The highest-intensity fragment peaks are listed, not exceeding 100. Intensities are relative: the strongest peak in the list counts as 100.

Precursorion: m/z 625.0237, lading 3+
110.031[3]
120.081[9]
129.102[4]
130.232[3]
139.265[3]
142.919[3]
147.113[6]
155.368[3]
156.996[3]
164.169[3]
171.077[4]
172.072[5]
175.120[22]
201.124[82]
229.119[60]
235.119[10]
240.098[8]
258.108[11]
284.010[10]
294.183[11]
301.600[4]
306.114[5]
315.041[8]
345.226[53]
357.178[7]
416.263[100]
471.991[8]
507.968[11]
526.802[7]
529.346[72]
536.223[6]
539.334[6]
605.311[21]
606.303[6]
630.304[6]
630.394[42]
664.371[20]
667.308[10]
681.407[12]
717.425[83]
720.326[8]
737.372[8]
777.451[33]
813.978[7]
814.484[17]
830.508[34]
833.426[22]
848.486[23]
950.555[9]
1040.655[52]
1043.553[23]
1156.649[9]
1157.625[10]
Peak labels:
- y1, 175.120
- y3, 345.226
- y4, 416.263
- y5, 529.346
- y6, 630.394
- y7, 717.425
- y8, 830.508
- y10, 1040.655
- b2, 229.119
- b3, 357.178
- b6, 720.326
- b7, 833.426
- b9, 1043.553
- b10, 1156.649
- y15-H2O^2, 813.978
- a2, 201.124
- int PH, 235.119
- int EQ-H2O, 240.098
- int EQ, 258.108
Leading candidate: VEQQ(+0.98)PHLPLLSTLAGIR - highly likely, 95%; alternatively VEQ(+0.98)QPHLPLLSTLAGIR - less likely, 5%
Too few site-determining ions to place the modification firmly.
Molecular formula: C84H141N23O25 | Calculated mass: 1872.0469 Da | Cleavages seen: 11 of 16 | From protein: Epithelial sodium channel subunit delta (SCNN1D, P51172) | Protein positions: 474-490 | Species: Homo sapiens | Stretches of unproven order: V1-E2, Q4-H6, P8-L9, G15-I16

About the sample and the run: organism=Homo sapiens. Enzyme used for proteolysis: trypsin. Ion dissociation was performed by HCD.